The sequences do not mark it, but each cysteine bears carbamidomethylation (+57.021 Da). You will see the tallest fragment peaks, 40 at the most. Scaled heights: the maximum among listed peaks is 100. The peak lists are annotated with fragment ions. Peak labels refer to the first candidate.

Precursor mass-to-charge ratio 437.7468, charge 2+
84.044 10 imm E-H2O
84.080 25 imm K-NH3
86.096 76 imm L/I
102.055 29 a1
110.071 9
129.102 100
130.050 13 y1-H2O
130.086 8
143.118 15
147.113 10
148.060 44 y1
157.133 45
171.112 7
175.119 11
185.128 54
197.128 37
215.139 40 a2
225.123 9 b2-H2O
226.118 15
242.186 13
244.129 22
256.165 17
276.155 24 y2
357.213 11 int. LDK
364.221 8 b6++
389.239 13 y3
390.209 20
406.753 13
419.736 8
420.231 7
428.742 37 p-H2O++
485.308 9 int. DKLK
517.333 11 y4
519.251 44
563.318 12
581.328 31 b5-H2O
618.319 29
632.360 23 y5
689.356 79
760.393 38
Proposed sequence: ELDKLKE
How sure: very likely, 90%
Alternative assignments: EIDKIKE - long shot, 5%
Modifications: none; Share of listed intensity explained: 40%; Cleavages seen: 5 of 6; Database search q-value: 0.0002; Stretches of unproven order: E1-L2
Apparently also in the isolation window: LAAVETNR (2+), giving 175.119 y1, 185.128 b2, 256.165 b3, 390.209 y3, 519.251 y4, 618.319 y5, 689.356 y6, 760.393 y7

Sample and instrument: The sample is from Prevotella intermedia ATCC 25611 = DSM 20706. Conditions of this sample: strain: ATCC 25611. Protein cleavage by trypsin. Mass spectrometer used: Orbitrap Fusion Lumos.